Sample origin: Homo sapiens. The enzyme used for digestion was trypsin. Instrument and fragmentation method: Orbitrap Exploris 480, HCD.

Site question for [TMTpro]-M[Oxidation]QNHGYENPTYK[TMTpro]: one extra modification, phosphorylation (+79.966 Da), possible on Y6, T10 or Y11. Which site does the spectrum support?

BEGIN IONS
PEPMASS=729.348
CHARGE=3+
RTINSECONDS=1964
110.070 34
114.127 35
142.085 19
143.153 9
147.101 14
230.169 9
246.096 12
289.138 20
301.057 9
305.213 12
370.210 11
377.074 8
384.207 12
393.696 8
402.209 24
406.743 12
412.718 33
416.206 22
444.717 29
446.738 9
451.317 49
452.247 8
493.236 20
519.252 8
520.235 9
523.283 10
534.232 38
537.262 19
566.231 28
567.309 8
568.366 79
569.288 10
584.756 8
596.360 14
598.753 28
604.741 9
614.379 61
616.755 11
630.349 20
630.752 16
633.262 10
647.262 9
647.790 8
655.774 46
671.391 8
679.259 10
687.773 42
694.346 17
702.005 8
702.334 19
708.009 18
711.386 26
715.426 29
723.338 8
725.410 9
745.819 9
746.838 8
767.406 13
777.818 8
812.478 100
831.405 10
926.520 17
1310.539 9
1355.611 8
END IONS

site: Y6 | peptide: [TMTpro]-M[Oxidation]QNHGY[Phospho]ENPTYK[TMTpro]. The ion evidence from b8(2+) at 687.773, y3 at 715.426 and y4 at 812.478 matches a modified Y6 and not a modification on T10. A modification at Y6 accounts for y2 at 614.379, b8(2+) at 687.773 and y4 at 812.478, whereas one at Y11 does not.

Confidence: 99%
Peaks accounted for: 451.32 is y1; 614.38 is y2; 715.43 is y3; 812.48 is y4; 406.74 is y4(2+); 926.52 is y5; 1355.61 is y8; 746.84 is y9(2+); 452.25 is b1; 694.35 is b3; 831.41 is b4; 416.21 is b4(2+); 444.72 is b5(2+); 566.23 is b6(2+); 630.75 is b7(2+); 687.77 is b8(2+); 630.35 is b3-CH4SO; 767.41 is b4-CH4SO; 1310.54 is b8-CH4SO; 679.26 is b8-NH3(2+); 777.82 is b10-H2O(2+); 708.01 is precursor-CH4SO(3+); 723.34 is precursor-H2O(3+); 301.06 is internal GY[Phospho]; 110.07 is H immonium; 305.21 is cleaved tag